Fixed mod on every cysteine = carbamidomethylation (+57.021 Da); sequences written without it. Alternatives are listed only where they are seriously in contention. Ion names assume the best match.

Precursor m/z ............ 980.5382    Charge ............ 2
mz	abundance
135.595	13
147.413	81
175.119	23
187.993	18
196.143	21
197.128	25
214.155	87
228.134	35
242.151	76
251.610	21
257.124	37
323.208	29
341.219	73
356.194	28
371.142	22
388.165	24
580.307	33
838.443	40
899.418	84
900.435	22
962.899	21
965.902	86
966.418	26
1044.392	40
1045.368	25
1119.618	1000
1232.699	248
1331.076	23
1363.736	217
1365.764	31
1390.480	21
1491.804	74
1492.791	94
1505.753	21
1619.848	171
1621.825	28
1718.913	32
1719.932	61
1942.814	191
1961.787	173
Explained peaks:
- 1119.62: y10
- 1232.70: y11
- 1363.74: y12
- 1619.85: y14
- 214.16: a2
- 242.15: b2
- 1491.80: y13
- 341.22: b3
- 838.44: y7
- 257.12: internal QQ
- 228.13: internal VQ
- 580.31: b5-NH3
- 1718.91: y15
- 323.21: b3-H2O
- 356.19: internal VQQ
- 388.17: internal QQM
- 175.12: y1
Peptide matches:
  QIVQQMLPLASNYSIVR (almost certain, 98%)
Molecular formula: C87H146N24O25S | Theoretical neutral mass: 1959.0612 Da | Error: +0.3 ppm | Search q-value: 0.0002 | Measured neutral mass: 1959.062 Da

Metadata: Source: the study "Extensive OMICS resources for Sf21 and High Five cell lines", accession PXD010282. Organisms in this study: Spodoptera frugiperda and Trichoplusia ni. The sample: strain: High Five; material: cells; extract: tryptic peptides, high pH reversed-phase prefractionated; method: MaxQuant Andromeda peak list, HCD FTMS. Proteolysis was carried out with trypsin. The peak lists were processed by MaxQuant, which moves fragments of known charge to their 1+ m/z.